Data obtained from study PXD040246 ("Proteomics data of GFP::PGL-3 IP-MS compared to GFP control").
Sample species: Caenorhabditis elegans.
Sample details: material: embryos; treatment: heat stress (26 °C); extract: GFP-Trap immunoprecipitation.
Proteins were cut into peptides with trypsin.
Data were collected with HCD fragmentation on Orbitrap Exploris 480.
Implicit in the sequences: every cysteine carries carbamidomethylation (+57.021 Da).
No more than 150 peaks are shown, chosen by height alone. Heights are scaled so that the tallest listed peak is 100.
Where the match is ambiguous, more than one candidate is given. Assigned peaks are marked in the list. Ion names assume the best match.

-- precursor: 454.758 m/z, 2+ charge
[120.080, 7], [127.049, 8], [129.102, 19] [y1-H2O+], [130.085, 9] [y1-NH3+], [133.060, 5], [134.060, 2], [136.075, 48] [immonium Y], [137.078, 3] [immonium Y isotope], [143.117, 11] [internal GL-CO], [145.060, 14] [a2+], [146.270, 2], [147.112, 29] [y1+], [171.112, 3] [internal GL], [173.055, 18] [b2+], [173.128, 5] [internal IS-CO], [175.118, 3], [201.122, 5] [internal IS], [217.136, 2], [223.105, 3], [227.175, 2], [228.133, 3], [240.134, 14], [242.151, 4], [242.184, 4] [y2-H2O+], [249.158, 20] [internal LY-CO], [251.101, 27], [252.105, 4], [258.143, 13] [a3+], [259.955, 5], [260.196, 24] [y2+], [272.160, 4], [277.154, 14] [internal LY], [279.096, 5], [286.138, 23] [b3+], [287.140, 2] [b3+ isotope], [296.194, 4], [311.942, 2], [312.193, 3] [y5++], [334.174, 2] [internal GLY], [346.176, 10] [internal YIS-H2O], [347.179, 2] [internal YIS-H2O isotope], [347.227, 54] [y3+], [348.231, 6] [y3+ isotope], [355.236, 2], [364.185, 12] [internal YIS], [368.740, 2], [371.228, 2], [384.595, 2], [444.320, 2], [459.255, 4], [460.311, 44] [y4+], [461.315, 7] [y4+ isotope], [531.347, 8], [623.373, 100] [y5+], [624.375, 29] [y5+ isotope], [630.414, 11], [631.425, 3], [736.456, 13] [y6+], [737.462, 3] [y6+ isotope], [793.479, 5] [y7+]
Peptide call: DGLYISLK
Estimated probability: 99%
Mods: none; Monoisotopic mass: 907.5015 Da; From protein: Ubiquitin carboxyl-terminal hydrolase (usp-5, A0A8D9I6U5); Protein positions: 41-48; Species: Caenorhabditis elegans; Order not fixed by the main ion series: none